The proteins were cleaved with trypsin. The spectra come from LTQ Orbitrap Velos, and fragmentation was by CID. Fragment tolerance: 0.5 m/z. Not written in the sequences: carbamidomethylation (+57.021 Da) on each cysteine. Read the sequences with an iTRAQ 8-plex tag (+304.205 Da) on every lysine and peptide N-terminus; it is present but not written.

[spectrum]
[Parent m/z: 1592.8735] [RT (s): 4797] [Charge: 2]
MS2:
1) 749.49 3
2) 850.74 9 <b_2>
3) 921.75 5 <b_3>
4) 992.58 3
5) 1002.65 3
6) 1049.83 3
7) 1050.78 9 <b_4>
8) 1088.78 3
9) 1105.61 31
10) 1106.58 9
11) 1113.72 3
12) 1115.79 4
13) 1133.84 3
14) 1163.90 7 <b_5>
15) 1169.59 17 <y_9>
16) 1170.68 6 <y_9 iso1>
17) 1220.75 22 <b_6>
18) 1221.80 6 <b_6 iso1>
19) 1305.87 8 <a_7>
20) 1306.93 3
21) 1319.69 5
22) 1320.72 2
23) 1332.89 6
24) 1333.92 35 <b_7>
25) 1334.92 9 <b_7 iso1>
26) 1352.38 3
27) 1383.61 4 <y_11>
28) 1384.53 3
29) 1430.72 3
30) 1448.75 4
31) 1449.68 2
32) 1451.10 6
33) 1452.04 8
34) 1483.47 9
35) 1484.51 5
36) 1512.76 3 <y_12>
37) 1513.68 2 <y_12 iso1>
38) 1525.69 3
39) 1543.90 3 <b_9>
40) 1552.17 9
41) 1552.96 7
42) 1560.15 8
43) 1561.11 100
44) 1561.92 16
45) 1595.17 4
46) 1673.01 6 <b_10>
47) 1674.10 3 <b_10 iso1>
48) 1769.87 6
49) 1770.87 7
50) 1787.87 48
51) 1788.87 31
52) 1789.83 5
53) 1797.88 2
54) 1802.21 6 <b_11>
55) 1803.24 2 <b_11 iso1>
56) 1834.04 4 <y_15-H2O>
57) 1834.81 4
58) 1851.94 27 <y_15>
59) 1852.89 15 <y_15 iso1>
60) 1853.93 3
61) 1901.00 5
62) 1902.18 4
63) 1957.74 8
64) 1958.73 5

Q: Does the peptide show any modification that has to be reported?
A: Affirmative: oxidation on M17.

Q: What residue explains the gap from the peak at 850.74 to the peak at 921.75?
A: The residue matching the gap of 71.01 is alanine (A), residue mass 71.04.

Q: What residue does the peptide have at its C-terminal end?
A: R (arginine).

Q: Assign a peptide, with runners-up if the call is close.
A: LKAELGIPLEEVDLNEM[Oxidation]NYLTR (prob. 0.99)

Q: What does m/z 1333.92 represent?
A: m/z 1333.92 is identified as b_7, representing the first 7 residues (LKAELGI), charge 1+.

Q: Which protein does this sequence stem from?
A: Isopentenyl-diphosphate Delta-isomerase 1 (Idi1, O35760, Rattus norvegicus), residues 112 to 133.

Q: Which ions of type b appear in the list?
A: b2, b3, b4, b5, b6, b7, b9, b10 and b11.

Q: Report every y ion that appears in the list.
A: y9, y11, y12 and y15.